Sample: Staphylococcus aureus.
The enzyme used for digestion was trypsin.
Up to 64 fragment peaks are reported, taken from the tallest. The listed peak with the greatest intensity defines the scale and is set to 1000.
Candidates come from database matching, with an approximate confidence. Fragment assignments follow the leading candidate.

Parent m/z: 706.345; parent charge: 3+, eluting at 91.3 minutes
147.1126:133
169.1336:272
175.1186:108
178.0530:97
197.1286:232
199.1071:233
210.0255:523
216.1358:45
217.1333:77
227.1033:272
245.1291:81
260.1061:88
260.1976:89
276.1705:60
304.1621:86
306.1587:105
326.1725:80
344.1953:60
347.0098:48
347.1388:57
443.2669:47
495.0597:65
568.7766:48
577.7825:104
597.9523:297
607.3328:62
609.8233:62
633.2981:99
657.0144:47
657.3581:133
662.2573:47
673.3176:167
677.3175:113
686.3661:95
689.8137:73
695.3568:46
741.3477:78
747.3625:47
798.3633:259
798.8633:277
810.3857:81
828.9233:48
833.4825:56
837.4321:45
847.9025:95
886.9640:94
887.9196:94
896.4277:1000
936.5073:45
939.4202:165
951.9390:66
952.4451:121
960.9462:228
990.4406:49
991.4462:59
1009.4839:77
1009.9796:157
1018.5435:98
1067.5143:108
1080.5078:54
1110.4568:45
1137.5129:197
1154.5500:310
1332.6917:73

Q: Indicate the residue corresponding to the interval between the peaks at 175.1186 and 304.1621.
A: The observed gap, 129.0435, agrees with the residue mass of glutamate (E), 129.0426.

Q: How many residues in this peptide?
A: 17 residues.

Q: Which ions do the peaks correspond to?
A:
175.1186  y1 +R
304.1621  y2 +E
677.3175  y10(2+)
741.3477  y11(2+) +Q
798.3633  y12(2+) +N
847.9025  y13(2+) +V
896.4277  y14(2+) +P
597.9523  y14(3+)
960.9462  y15(2+) +E
1009.4839  y16(2+) +P
673.3176  y16(3+)
197.1286  b2 +VP
326.1725  b3 +E
887.9196  y14-NH3(2+)
951.9390  y15-H2O(2+)
952.4451  y15-NH3(2+)
747.3625  b7-NH3
169.1336  a2
798.8633  y12(2+) 13C
1009.9796  y16(2+) 13C

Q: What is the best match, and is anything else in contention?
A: VPEPVNQNIYEMNREER (highly likely)
Probably mixed in: MQSKEDFIEMR (2+), giving b2 260.1061, y2 306.1587, b3 347.1388, y5 695.3568, y6 810.3857, y7 939.4202, y8 1067.5143, y9 1154.5500